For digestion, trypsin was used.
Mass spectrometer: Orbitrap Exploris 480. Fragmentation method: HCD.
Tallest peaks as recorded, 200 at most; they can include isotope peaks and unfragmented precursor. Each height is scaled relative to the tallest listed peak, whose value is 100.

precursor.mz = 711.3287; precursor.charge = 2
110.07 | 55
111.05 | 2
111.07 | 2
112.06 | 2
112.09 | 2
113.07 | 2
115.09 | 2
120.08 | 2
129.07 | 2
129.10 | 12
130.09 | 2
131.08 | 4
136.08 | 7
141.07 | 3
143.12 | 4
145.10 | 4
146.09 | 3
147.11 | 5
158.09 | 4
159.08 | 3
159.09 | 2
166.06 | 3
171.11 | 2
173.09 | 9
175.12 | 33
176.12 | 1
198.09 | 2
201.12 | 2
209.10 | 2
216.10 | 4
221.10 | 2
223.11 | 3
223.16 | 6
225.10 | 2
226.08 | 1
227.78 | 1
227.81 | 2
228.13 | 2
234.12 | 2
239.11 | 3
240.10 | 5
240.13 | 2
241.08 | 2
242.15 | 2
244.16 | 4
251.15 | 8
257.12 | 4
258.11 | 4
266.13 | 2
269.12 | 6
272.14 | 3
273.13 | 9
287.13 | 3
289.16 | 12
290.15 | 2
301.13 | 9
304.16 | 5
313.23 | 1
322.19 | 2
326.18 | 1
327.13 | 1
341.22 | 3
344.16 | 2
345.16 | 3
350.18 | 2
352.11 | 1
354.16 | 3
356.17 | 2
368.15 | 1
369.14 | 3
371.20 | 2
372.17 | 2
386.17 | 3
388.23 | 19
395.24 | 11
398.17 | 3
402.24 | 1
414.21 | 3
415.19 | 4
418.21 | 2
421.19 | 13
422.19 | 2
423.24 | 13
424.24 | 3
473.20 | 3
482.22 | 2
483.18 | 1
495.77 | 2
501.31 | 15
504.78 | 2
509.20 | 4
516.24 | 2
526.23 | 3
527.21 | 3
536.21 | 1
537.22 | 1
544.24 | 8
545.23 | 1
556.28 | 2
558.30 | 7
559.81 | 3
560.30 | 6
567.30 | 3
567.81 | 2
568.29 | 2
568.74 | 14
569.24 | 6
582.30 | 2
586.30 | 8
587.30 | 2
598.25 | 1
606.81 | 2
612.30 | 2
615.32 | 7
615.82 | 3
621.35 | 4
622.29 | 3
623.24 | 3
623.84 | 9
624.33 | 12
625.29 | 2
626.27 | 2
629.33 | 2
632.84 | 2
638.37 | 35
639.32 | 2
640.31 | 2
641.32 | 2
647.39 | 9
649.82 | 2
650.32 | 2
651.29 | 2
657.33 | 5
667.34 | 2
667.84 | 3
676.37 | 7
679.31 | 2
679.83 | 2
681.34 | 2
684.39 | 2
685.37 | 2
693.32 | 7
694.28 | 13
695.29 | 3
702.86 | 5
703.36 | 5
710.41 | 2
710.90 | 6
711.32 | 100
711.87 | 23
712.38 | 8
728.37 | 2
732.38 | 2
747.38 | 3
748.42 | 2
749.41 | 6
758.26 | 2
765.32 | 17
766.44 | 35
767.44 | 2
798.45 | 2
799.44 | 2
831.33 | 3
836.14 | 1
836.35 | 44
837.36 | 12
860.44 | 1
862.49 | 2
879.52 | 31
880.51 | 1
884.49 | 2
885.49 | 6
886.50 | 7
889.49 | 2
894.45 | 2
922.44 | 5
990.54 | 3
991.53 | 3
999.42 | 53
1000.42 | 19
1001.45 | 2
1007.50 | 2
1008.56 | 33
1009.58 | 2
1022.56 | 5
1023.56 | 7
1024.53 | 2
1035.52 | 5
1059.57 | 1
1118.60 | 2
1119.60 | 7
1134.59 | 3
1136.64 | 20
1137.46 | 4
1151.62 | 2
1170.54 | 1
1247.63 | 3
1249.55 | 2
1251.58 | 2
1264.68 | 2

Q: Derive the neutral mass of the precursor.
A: From (m/z − 1.00728) × 2 we get 1420.643 Da.

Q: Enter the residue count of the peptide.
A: It contains 13 residues.

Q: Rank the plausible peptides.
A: TALHYAAASDMDR
Confidence: firm

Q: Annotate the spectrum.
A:
mz,ion
110.07,immonium H
111.07,immonium H isotope
112.09,immonium R-NH3
136.08,immonium Y
145.10,a2
158.09,y1-NH3
173.09,b2
175.12,y1
176.12,y1 isotope
272.14,y2-H2O
290.15,y2
322.19,int. ALH
372.17,int. HYA
395.24,a4
414.21,int. LHY
421.19,y3
422.19,y3 isotope
423.24,b4
424.24,b4 isotope
536.21,y4
558.30,a5
568.29,b5-H2O
586.30,b5
587.30,b5 isotope
623.24,y5
625.29,y11++
639.32,b6-H2O
657.33,b6
694.28,y6
695.29,y6 isotope
711.32,precursor++
728.37,b7
765.32,y7
836.35,y8
837.36,y8 isotope
999.42,y9
1000.42,y9 isotope
1249.55,y11

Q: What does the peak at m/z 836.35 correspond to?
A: The ion at m/z 836.35 is y8, corresponding to the last 8 residues (AAASDMDR), charge 1+.

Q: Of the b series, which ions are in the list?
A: b2, b4, b5, b6 and b7.

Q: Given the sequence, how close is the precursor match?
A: The error is +1.6 ppm relative to the theoretical m/z of 711.3275.

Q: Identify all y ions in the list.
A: y1, y2, y3, y4, y5, y6, y7, y8, y9 and y11.